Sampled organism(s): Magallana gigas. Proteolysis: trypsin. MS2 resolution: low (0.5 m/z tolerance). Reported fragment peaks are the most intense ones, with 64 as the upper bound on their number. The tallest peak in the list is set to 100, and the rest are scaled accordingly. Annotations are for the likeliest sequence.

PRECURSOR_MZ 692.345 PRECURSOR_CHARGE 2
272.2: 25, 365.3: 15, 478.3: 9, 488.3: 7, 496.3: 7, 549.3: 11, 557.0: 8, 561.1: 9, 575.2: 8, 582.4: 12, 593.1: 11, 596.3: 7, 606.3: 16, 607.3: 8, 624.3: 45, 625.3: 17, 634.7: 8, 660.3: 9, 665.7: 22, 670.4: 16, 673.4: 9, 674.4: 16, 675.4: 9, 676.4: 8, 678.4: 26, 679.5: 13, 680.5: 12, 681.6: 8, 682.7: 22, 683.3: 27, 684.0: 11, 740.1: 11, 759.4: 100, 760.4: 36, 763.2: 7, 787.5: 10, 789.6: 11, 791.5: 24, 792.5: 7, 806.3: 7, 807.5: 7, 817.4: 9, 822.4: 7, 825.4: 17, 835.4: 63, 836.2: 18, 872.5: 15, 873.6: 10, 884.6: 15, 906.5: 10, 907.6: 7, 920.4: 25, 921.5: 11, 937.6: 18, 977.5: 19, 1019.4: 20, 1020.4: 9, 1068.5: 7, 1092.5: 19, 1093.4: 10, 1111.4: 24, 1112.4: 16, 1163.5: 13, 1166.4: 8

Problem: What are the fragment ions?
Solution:
| m/z | ion |
|---|---|
| 365.3 | y3 |
| 478.3 | y4 |
| 549.3 | y5 |
| 678.4 | y6 |
| 791.5 | y7 |
| 920.4 | y8 |
| 977.5 | y9 |
| 1092.5 | y10 |
| 1163.5 | y11 |
| 582.4 | y11++ |
| 593.1 | b6 |
| 835.4 | b8 |
| 906.5 | b9 |
| 1019.4 | b10 |
| 1166.4 | b11 |
| 660.3 | y6-H2O |
| 575.2 | b6-H2O |
| 683.3 | precursor-H2O++ |
| 679.5 | y6 isotope |
| 792.5 | y7 isotope |
| 836.2 | b8 isotope |
| 907.6 | b9 isotope |
| 921.5 | y8 isotope |
| 1020.4 | b10 isotope |
| 1093.4 | y10 isotope |

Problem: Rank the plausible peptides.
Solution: GYADGEIEALFAK, 99%

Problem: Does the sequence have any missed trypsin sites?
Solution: It has none.

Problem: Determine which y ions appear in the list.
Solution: y3, y4, y5, y6, y7, y8, y9, y10 and y11.

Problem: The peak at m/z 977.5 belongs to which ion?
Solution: m/z 977.5: y9, the last 9 residues (GEIEALFAK), charge 1+.